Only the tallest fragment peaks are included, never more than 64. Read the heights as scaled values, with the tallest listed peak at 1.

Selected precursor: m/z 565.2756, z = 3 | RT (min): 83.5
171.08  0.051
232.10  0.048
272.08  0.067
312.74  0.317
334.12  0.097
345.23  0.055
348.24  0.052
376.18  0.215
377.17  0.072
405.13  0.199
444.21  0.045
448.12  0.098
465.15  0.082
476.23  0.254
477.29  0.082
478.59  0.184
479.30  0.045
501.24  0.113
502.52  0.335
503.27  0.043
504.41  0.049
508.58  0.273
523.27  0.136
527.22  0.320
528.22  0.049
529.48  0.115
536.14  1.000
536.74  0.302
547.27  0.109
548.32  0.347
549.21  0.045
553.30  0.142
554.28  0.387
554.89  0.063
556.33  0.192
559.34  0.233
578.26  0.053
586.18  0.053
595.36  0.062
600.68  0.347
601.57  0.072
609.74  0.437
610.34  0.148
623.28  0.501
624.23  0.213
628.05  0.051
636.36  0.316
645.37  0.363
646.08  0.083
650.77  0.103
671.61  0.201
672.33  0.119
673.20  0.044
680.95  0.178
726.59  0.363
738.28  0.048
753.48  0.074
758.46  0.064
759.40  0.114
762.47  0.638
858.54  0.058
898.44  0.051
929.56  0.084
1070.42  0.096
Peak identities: {"376.18": "y1", "523.27": "y2", "348.24": "y4^2", "478.59": "y6^2", "536.74": "y7^2", "609.74": "y8^2", "645.37": "y9^2", "680.95": "y10^2", "762.47": "y11^2", "171.08": "b2", "334.12": "b3", "405.13": "b4", "476.23": "b5", "623.28": "b6", "738.28": "b7", "898.44": "b8", "1070.42": "b10", "586.18": "b11^2", "753.48": "y11-18^2", "650.77": "b12-18^2", "559.34": "prec-18^3", "477.29": "b5 isotope"}
Call: GLYAAFDC(+57.02)TATM(+15.99)K(+229.16)
Confidence in the match: near certain, 99%
PTMs: carbamidomethylation on C8, oxidation on M12 and a TMT 6/10/11-plex tag on K13
Molecular formula: C71[13C]4H117N16[15N]O23S2
Mass error: -0.3 ppm
Matched intensity: 39%
Bonds covered: 11 of 12
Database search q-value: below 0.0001
Protein: Pyruvate carboxylase, mitochondrial (PC, P11498)
Residues: 843-855
Taxon: Homo sapiens
Observed mass: 1692.805 Da
Order taken from the database: G1-L2

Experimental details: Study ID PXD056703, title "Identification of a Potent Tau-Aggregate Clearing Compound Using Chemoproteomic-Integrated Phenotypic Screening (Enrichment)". The sample was taken from Homo sapiens. Experimental condition: strain: SH-SY5Y; material: cell lysate; extract: streptavidin enrichment of probe-labelled proteins. Proteolysis was carried out with trypsin. Peptides were fragmented with CID and the spectra were recorded on Orbitrap Fusion Lumos. The fragment scans are low resolution (about ±0.5 m/z).